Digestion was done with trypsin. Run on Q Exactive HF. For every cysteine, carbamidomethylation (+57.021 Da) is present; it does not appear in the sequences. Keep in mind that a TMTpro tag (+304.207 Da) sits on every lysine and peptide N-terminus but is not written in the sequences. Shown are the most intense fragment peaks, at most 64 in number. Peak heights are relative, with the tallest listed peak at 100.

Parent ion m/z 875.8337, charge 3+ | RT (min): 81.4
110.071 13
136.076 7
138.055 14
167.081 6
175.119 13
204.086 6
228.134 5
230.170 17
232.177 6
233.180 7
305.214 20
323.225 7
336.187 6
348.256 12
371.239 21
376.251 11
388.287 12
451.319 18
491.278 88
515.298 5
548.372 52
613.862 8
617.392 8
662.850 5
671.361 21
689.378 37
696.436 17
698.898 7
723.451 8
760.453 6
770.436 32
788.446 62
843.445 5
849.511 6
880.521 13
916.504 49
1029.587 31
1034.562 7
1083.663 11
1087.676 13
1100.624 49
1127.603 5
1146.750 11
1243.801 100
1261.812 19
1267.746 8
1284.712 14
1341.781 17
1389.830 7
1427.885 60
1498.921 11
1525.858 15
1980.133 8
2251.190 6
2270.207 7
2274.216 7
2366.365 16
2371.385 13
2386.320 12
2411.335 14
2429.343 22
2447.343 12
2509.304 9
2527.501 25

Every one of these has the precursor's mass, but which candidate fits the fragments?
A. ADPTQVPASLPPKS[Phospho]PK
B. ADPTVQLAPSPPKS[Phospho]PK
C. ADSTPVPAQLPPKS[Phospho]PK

ADPTVQLAPSPPKS[Phospho]PK, listed as B.

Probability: 99%
Assignments: {"VQ internal": 228.134, "whole tag": 305.214, "a1": 348.256, "b1": 376.251, "y1": 451.319, "b2": 491.278, "y2": 548.372, "y5-H2O 2+": 613.862, "y3-H3PO4": 617.392, "b4-H2O": 671.361, "b4": 689.378, "a5": 760.453, "b5-H2O": 770.436, "b5": 788.446, "b6": 916.504, "b7": 1029.587, "b8": 1100.624, "y5-H3PO4": 1146.750, "y6-H3PO4": 1243.801, "b10": 1284.712, "y6": 1341.781, "y8-H3PO4": 1427.885, "y9-H3PO4": 1498.921, "y8": 1525.858, "b14-H3PO4": 1980.133}